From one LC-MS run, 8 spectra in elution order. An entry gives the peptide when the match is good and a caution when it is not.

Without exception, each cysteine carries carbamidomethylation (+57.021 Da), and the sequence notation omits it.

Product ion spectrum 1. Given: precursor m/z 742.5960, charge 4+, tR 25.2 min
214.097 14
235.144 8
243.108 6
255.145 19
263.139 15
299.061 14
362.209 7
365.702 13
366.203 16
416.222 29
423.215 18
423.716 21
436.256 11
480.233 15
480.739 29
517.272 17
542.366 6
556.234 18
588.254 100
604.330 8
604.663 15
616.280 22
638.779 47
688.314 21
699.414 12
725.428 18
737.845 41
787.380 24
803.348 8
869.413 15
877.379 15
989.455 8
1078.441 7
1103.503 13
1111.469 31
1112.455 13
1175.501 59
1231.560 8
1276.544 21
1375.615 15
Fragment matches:
  235.144 int. YV-CO
  243.108 int. NQ
  263.139 int. YV
  362.209 int. YVV
  588.254 y10++
  616.280 b12++
  638.779 y11++
  688.314 y12++
  737.845 y13++
  787.380 y14++
  877.379 y7
  989.455 b10
  1078.441 y9
  1103.503 b11
  1175.501 y10
  1231.560 b12
  1276.544 y11
  1375.615 y12
Call: SVNSDKEASANQYVVVTPSNHCGFNSR
Confidence: 0.90
Close rivals: none
Cleavages seen: 10 of 26
Taxon: Caulobacter vibrioides
Order taken from the database: S1-A10, S19-N20, H21-R27

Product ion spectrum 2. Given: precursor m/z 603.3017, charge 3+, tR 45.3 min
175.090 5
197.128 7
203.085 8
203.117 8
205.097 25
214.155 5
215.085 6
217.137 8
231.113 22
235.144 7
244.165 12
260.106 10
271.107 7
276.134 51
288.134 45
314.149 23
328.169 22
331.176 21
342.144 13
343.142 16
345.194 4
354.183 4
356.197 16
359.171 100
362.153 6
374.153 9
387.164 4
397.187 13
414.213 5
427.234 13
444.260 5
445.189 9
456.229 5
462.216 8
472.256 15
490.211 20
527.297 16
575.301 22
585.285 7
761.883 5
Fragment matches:
  244.165 y2
  761.883 y13++
Call: ADVTAFDRDLMTVEPK
Confidence: 0.60
Close rivals: none

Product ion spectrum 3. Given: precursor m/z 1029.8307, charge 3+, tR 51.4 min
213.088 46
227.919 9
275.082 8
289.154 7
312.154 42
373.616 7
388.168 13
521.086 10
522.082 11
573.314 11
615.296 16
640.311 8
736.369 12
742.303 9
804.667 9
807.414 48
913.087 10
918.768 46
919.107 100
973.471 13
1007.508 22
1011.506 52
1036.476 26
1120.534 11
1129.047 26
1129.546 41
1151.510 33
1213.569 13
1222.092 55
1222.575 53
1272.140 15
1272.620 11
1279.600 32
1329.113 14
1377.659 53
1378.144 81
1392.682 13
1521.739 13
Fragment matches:
  312.154 int. PDV
  573.314 y5
  640.311 y11++
  736.369 y6
  742.303 int. PDVWED
  807.414 y7
  1036.476 y9
  1120.534 y19-NH3++
  1129.047 y19++
  1129.546 y19++ iso1
  1151.510 y10
  1213.569 y20-NH3++
  1222.092 y20++
  1279.600 y11
  1329.113 y22++
  1377.659 y23++
  1392.682 y12
  1521.739 y13
Call: IGYPDVWEDYSKLEIKDNDAYGNVQR
Confidence: 0.90
Close rivals: none
Cleavages seen: 12 of 25
Taxon: Caulobacter vibrioides
Order taken from the database: I1-Y3, D5-V6, E8-L13, N18-D19, G22-R26

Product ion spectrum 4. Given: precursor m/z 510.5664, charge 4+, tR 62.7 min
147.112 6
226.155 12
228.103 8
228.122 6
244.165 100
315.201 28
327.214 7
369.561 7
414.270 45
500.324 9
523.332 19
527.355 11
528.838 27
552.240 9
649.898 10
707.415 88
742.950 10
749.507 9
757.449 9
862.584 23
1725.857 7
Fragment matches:
  147.112 y1
  226.155 y2-H2O
  244.165 y2
  315.201 y3
  327.214 b3
  414.270 y4
  500.324 b9++
  523.332 b5
  527.355 y5
  528.838 b10++
  649.898 b12++
  707.415 b13++
  749.507 b7
  862.584 b8
Call: VRAPVLLIHGLEDVIVAPK
Confidence: 0.99
Close rivals: none
Cleavages seen: 13 of 18
Taxon: Caulobacter vibrioides
Order taken from the database: V1-A3, P4-V5, L11-E12

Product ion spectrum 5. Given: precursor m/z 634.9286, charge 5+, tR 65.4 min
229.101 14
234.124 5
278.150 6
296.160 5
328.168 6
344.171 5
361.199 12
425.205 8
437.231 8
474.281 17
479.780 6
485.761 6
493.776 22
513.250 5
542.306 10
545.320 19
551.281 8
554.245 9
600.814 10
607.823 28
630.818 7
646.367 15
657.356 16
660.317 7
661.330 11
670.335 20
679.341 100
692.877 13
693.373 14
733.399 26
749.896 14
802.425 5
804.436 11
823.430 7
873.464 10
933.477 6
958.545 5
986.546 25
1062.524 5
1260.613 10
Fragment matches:
  229.101 int. PM
  278.150 int. PPT-H2O
  296.160 int. PPT
  328.168 int. PMV
  344.171 y2-NH3
  361.199 y2
  425.205 int. PPTE
  437.231 b8++
  474.281 y3
  493.776 b9++
  513.250 int. PMVAN
  542.306 b10++
  545.320 y4
  554.245 int. PPTEE
  607.823 b11++
  630.818 y11++
  646.367 y5
  657.356 b12++
  660.317 int. PMVANF
  670.335 y12-H2O++
  679.341 y12++
  692.877 b13++
  693.373 b13++ iso1
  733.399 y6
  749.896 b14++
  802.425 b7
  804.436 y7
  823.430 b15++
  873.464 b8
  933.477 y8
  958.545 a9
  986.546 b9
  1062.524 y9
  1260.613 y11
Call: RKGMDTLALPMVANFPAPPTEEASTAIWR
Confidence: 0.99
Close rivals: none
Cleavages seen: 19 of 28
Taxon: Caulobacter vibrioides
Order taken from the database: R1-L7, P16-A17, P19-T20, W28-R29

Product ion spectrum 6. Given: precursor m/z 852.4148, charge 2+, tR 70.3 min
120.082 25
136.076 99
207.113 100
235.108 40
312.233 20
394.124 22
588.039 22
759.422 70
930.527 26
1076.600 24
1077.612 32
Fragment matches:
  120.082 immonium F
  136.076 immonium Y
  207.113 a2
  235.108 b2
  394.124 int. YDD
  759.422 y7
  1076.600 y10
Call: AYDDYFAVAEDLIAK
Confidence: 0.60
Close rivals: none

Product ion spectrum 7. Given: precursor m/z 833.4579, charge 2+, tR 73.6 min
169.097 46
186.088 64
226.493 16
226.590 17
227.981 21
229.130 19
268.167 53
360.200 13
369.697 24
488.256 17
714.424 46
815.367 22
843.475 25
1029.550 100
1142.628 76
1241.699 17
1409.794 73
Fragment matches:
  169.097 int. AP
  186.088 b3
  268.167 int. PAV
  360.200 y3
  488.256 y4
  714.424 y6
  843.475 y7
  1029.550 y8
  1142.628 y9
  1241.699 y10
  1409.794 y12
Call: AGGAPAVLWELLQQGR
Confidence: 0.99
Close rivals: none
Cleavages seen: 9 of 15
Taxon: Caulobacter vibrioides
Order taken from the database: A1-G3, P5-A6, Q14-R16

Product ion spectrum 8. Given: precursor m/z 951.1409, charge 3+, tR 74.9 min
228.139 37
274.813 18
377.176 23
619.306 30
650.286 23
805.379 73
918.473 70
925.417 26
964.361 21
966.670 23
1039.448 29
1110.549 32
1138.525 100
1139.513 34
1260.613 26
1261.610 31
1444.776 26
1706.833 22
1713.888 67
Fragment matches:
  377.176 y3
  619.306 y5
  650.286 b5
  805.379 y6
  918.473 y7
  925.417 b7
  1039.448 b8
  1138.525 b9
  1260.613 y10
  1261.610 y10 iso1
  1706.833 b15
  1713.888 y15
Call: DRTNYFQNVPTAALDQVLWLESDR
Confidence: 0.90
Close rivals: none
Cleavages seen: 10 of 23
Taxon: Caulobacter vibrioides
Order taken from the database: D1-Y5, F6-Q7, P10-L14, Q16-V17, L20-E21, S22-R24

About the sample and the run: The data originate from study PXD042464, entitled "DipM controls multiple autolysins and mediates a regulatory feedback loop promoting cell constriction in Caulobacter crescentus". The sample under study is from Caulobacter vibrioides. Conditions of this sample: strain: NA1000 derivative; material: cells; extract: anti-FLAG co-immunoprecipitation after formaldehyde crosslinking. Digested with trypsin. MS2 spectra: HCD, acquired on Q Exactive Plus.